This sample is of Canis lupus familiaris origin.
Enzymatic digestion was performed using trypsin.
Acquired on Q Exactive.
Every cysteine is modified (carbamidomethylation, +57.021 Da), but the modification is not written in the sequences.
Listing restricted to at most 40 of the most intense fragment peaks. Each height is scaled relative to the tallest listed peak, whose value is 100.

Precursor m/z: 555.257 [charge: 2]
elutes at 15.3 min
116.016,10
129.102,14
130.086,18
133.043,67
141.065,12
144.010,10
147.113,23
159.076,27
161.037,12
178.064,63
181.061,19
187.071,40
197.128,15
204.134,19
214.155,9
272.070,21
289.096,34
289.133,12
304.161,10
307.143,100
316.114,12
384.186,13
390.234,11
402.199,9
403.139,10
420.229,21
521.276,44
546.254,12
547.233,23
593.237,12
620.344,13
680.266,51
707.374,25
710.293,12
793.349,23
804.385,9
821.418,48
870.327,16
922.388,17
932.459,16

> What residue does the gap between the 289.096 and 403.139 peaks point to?
The spacing of 114.043 matches asparagine (N), whose residue mass is 114.043.

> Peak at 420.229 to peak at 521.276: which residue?
Gap of 101.047 observed, consistent with residue mass 101.048 for threonine (T).

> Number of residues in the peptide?
9 residues long.

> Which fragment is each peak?
y1 = 147.113; y2 = 307.143; y3 = 420.229; y4 = 521.276; y5 = 620.344; y6 = 707.374; y7 = 821.418; b2 = 289.096; b3 = 403.139; y1-H2O = 129.102; y1-NH3 = 130.086; y2-H2O = 289.133; y7-NH3 = 804.385; b2-NH3 = 272.070; a1 = 133.043; precursor-H2O++ = 546.254; internal NSVT = 402.199

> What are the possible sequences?
  CQNSVTICK	0.99